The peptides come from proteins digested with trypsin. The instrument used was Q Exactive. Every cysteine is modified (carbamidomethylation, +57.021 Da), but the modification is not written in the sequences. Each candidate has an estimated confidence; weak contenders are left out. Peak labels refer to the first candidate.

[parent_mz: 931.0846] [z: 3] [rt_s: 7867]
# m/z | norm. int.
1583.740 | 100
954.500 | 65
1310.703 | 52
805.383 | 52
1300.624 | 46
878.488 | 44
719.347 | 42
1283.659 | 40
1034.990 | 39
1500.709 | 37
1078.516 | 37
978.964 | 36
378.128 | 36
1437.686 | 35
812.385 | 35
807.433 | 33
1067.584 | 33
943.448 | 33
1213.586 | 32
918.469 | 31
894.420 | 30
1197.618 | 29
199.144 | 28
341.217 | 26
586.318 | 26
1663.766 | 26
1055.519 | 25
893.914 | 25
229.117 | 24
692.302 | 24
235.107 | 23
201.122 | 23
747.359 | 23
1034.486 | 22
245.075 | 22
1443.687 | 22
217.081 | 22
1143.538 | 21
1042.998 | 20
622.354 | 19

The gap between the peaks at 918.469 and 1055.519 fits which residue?
gap=137.050; residue=histidine (H); residue mass=137.059

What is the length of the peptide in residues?
A total of 24 residues.

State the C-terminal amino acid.
Arginine [R].

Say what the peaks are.
692.302 → y6
805.383 → y7
918.469 → y8
1055.519 → y9
1213.586 → y11
1300.624 → y12
1437.686 → y13
719.347 → y13^2
812.385 → y14^2
893.914 → y15^2
943.448 → y16^2
978.964 → y17^2
1042.998 → y18^2
1078.516 → y19^2
378.128 → b3
1034.486 → y18-NH3^2
235.107 → a2
217.081 → int DE-CO
245.075 → int DE
894.420 → y15^2+i
1034.990 → y18-NH3^2+i

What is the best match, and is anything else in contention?
* FDDEEAQAVYWHSSAHILGEAMER (0.99)

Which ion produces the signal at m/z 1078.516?
What appears at m/z 1078.516 is y19^2, namely the last 19 residues (AQAVYWHSSAHILGEAMER), charge 2+.

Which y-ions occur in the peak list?
y6, y7, y8, y9, y11, y12, y13, y14, y15, y16, y17, y18 and y19.

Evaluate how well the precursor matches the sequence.
The calculated m/z comes out at 931.0854, for an error of -0.9 ppm.

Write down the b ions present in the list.
b3.